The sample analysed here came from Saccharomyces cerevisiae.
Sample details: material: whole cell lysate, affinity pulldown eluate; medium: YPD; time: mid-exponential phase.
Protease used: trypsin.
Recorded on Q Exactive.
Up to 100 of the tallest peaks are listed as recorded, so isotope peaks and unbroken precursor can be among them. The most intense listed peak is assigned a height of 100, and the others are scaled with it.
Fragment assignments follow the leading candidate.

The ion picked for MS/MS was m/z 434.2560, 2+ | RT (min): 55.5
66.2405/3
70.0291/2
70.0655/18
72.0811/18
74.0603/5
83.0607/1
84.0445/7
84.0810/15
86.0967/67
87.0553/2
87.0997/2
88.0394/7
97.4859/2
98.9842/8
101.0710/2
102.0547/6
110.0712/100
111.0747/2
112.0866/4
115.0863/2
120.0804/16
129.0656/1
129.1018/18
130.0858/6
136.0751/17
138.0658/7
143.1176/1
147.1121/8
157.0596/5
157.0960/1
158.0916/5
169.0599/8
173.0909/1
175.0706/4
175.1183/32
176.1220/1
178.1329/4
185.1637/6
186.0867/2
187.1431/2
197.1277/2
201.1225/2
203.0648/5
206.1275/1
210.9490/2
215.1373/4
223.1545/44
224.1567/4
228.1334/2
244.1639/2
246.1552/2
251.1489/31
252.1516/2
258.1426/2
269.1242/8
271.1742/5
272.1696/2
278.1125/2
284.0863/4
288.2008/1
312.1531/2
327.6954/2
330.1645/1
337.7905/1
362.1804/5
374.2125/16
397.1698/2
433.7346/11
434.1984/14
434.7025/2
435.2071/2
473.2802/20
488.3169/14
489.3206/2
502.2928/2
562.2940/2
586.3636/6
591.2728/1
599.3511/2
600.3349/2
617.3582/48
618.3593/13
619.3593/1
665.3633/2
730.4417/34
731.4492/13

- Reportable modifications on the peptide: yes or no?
  None to report.

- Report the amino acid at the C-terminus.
  R (arginine).

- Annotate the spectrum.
  175.1183 -> y1+; 288.2008 -> y2+; 488.3169 -> y4+; 617.3582 -> y5+; 730.4417 -> y6+; 251.1489 -> b2+; 158.0916 -> y1-NH3+; 271.1742 -> y2-NH3+; 599.3511 -> y5-H2O+; 600.3349 -> y5-NH3+; 362.1804 -> b3-H2O+; 562.2940 -> b5-H2O+; 223.1545 -> a2+; 201.1225 -> internal-SI; 312.1531 -> internal-LES-H2O; 330.1645 -> internal-LES; 84.0445 -> immonium E-H2O; 86.0967 -> immonium L/I; 102.0547 -> immonium E; 110.0712 -> immonium H; 112.0866 -> immonium R-NH3; 87.0997 -> immonium L/I isotope; 111.0747 -> immonium H isotope; 176.1220 -> y1+ isotope; 224.1567 -> a2+ isotope; 252.1516 -> b2+ isotope; 489.3206 -> y4+ isotope; 618.3593 -> y5+ isotope; 619.3593 -> y5+ 2nd isotope; 731.4492 -> y6+ isotope

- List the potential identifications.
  {"HLESILR": "99%"}

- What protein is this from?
  DNA replication licensing factor MCM2 (MCM2, P29469), residues 809 to 815.

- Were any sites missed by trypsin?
  None present.

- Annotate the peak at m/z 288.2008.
  Peak at m/z 288.2008, assigned y2+: the last 2 residues (LR), charge 1+.

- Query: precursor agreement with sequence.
  The expected m/z is 434.2560, making the error +0.1 ppm.